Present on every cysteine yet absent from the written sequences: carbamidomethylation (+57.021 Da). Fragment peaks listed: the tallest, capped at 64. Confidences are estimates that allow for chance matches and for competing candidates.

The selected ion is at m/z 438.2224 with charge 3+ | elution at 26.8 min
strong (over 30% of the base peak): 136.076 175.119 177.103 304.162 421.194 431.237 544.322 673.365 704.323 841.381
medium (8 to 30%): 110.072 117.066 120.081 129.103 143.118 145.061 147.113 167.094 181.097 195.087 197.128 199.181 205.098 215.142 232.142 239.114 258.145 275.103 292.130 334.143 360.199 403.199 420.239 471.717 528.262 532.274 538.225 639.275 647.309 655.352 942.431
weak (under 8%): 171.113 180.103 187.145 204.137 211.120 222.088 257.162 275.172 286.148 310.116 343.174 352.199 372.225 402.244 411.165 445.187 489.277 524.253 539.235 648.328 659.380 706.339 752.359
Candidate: SGLLTHGDLDER [near certain]
Modified residues: none; Molecular formula: C54H89N17O21; Mass error: +2.6 ppm; Matched intensity: 40%; Cleavages seen: 8 of 11
Assigned peaks: 110.072: immonium H, 117.066: a(2), 145.061: b(2), 175.119: y(1), 258.145: b(3), 304.162: y(2), 310.116: int(HGD), 352.199: int(LTH), 411.165: int(THGD), 421.194: y(7)(2+), 471.717: y(8)(2+), 528.262: y(9)(2+), 532.274: y(4), 704.323: y(6), 841.381: y(7), 942.431: y(8)

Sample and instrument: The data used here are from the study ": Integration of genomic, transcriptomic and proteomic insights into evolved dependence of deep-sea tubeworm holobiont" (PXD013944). Trophosome proteins extracted, separated by SDS-PAGE, in-gel trypsin digested; LC-MS/MS on LTQ Orbitrap; Mascot search against host and symbiont databases, emPAI quantitation. Experimental condition: organism: Paraescarpia echinospica with endosymbiont; material: trophosome; setting: deep-sea cold seep. Digested with trypsin. Instrument | LTQ Orbitrap.